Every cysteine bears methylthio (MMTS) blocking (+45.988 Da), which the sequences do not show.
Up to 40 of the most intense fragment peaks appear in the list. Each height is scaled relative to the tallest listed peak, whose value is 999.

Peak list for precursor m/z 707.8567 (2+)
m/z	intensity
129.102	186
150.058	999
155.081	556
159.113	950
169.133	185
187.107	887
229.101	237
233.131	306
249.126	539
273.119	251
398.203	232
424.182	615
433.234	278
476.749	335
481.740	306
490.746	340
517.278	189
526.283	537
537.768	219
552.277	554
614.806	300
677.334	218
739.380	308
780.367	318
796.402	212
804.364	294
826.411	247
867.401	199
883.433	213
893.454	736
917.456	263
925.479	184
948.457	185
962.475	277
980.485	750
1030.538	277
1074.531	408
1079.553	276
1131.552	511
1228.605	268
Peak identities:
y1	150.06
y2	249.13
y6	677.33
y10	1074.53
y10 2+	537.77
y11	1131.55
y12	1228.61
y12 2+	614.81
b2	187.11
b11	1079.55
b10-H2O	948.46
a2	159.11
internal PGDK	398.20
internal PGPGD	424.18
internal PGPGDK	552.28
Sequence: VSPGPGDKPMISVM
Reliability: 0.99
Competing matches: none in contention
Modified residues: none | Formula: C61H103N15O19S2 | Calculated monoisotopic mass: 1413.6996 Da | Cleavages seen: 7 of 13 | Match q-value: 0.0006 | Protein: Uncharacterized protein (AXG93_3506s1130, A0A176VKF2) | Position in protein: 97-110 | Taxon: Marchantia polymorpha | Peptide ends: one end was not made by the enzyme

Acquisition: Sample: Marchantia polymorpha. Protease used: trypsin. The measurements used Orbitrap Exploris 480 as the mass spectrometer and HCD for fragmentation.